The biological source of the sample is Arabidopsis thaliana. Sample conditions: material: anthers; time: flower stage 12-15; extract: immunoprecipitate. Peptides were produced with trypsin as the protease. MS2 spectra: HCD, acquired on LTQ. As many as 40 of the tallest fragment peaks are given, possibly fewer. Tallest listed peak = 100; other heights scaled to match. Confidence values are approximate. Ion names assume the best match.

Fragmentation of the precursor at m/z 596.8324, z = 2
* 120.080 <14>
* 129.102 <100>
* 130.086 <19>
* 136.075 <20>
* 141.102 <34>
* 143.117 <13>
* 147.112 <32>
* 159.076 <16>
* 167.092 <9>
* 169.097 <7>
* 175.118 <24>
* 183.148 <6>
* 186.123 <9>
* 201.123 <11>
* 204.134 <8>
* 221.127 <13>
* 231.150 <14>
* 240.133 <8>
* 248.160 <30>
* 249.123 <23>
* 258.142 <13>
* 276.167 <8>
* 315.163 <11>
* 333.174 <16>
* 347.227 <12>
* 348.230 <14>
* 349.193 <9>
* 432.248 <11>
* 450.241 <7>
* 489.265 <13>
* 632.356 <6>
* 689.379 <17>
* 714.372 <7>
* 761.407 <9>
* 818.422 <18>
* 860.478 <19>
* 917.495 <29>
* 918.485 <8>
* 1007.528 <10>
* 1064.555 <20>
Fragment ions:
147.112,y1
333.174,y2
432.248,y3
489.265,y4
689.379,y6
818.422,y7
917.495,y8
1064.555,y9
276.167,b2
761.407,b7
860.478,b8
129.102,y1-H2O
130.086,y1-NH3
315.163,y2-H2O
450.241,y8-H2O++
240.133,internal-SLG-H2O
258.142,internal-SLG
120.080,imm. F
First choice: KFVESLGVE[Carbamidomethyl]K, 75%
Precursor neutral mass: 1191.650 Da